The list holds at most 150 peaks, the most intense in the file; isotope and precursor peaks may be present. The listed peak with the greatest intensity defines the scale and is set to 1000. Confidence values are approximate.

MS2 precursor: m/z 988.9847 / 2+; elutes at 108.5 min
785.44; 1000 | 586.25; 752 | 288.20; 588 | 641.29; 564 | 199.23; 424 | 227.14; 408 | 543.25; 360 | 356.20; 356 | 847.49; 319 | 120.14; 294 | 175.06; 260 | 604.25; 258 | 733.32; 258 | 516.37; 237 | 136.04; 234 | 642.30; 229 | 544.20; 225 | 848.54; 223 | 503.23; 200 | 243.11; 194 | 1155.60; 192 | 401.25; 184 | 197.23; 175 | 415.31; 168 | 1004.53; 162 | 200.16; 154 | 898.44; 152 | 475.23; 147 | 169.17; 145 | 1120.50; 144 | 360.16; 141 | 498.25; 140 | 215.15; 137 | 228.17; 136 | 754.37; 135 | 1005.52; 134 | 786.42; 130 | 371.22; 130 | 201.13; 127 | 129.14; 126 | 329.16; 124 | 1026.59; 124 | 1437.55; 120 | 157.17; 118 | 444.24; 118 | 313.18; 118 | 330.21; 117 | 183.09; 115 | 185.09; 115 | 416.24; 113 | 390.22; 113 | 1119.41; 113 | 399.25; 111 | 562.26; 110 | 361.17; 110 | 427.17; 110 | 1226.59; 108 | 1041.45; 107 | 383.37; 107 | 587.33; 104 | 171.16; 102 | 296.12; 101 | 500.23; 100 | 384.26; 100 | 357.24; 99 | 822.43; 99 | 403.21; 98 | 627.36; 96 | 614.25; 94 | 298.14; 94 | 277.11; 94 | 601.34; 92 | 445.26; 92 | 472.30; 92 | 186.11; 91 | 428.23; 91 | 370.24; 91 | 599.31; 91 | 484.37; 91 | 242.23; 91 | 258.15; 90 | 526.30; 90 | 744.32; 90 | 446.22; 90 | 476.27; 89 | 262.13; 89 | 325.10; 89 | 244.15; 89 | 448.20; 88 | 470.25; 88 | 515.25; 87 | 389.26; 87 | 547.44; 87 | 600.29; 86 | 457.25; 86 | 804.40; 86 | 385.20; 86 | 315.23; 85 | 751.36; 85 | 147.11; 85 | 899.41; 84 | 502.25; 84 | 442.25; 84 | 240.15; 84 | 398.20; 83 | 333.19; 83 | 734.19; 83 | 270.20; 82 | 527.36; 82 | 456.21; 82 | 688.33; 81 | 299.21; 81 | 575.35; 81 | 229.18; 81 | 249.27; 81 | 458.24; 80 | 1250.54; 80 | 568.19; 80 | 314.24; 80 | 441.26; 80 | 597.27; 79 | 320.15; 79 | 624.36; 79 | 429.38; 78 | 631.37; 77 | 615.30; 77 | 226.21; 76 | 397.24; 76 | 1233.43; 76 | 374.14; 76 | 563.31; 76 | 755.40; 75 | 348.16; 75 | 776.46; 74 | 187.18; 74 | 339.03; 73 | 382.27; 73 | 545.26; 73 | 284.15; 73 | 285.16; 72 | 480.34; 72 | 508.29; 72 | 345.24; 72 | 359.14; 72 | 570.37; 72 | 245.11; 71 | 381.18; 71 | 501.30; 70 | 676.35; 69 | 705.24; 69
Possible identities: {"[Glu->pyro-Glu]-EDYLTFAEQLPGDLDIR": "likely, 75%"}
Labelled peaks:
mz,ion
175.06,y1
288.20,y2
403.21,y3
516.37,y4
631.37,y5
688.33,y6
785.44,y7
898.44,y8
1026.59,y9
1155.60,y10
1226.59,y11
227.14,b2
390.22,b3
503.23,b4
604.25,b5
751.36,b6
822.43,b7
270.20,y2-H2O
586.25,b5-H2O
733.32,b6-H2O
804.40,b7-H2O
199.23,a2
475.23,a4
120.14,immonium F
136.04,immonium Y
587.33,b5-H2O M+1
734.19,b6-H2O M+1
786.42,y7 M+1
899.41,y8 M+1

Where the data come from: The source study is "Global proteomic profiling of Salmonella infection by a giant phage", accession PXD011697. Taxonomy: Salmonella phage SPN3US. Experimental condition: material: cells; medium: M9CA medium with glucose. Cleavage enzyme: trypsin. The instrument in this experiment was Orbitrap Fusion Lumos. The fragment scans are low resolution (about ±0.5 m/z).